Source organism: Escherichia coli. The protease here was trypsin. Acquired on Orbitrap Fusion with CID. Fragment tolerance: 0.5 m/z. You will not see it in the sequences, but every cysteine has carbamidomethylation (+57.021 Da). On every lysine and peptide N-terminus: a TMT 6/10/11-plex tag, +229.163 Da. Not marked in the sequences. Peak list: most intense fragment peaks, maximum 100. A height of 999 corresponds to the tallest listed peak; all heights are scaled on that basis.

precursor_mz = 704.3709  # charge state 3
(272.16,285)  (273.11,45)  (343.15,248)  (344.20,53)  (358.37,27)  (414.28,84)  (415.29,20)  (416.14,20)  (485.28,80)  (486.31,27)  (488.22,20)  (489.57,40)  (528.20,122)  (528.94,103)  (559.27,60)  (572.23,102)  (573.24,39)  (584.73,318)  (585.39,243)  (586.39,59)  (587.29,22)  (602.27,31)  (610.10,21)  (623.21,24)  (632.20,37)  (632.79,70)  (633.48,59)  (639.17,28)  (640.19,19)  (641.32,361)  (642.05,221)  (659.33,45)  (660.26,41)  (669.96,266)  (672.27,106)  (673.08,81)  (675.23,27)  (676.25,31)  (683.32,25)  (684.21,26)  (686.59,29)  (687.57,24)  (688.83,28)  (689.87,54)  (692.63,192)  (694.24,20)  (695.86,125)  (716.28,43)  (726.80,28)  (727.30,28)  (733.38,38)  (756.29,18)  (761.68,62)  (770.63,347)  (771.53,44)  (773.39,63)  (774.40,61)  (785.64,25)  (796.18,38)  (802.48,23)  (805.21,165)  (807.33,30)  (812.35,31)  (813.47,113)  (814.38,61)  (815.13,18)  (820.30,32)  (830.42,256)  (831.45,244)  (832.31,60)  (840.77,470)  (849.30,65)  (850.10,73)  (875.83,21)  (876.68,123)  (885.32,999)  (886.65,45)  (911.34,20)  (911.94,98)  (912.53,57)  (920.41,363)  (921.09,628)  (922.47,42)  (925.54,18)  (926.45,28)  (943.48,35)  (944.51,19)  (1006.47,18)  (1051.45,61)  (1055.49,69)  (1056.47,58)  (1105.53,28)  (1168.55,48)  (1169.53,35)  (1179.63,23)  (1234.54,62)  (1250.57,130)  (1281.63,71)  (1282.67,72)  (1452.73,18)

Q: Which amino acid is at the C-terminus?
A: R, arginine.

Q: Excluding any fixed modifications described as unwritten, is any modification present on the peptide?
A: No, none.

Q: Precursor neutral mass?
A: 2110.091 Da, which is the difference m/z − 1.00728 multiplied by 3.

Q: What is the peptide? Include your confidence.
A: ADGINPEELLGNSSAAAPR
Chance of being right: 0.99

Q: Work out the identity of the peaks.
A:
272.16	y2
343.15	y3
414.28	y4
415.29	y4 isotope
416.14	b2
485.28	y5
486.31	y5 isotope
528.94	y11++
572.23	y6
573.24	y6 isotope
584.73	b9++
641.32	b10++
659.33	y7
669.96	b11++
672.27	a5
683.32	b5-NH3
770.63	b13++
773.39	y8
805.21	b14-H2O++
830.42	y9
840.77	b15-H2O++
885.32	b16++
911.94	b17-H2O++ or b17-NH3++
920.41	b17++
926.45	b7
943.48	y10
944.51	y10 isotope
1055.49	b8
1168.55	b9
1169.53	b9 isotope
1281.63	b10
1282.67	b10 isotope
1452.73	b12

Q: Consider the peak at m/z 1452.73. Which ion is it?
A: m/z 1452.73 is due to b12, that is, the first 12 residues (ADGINPEELLGN), charge 1+.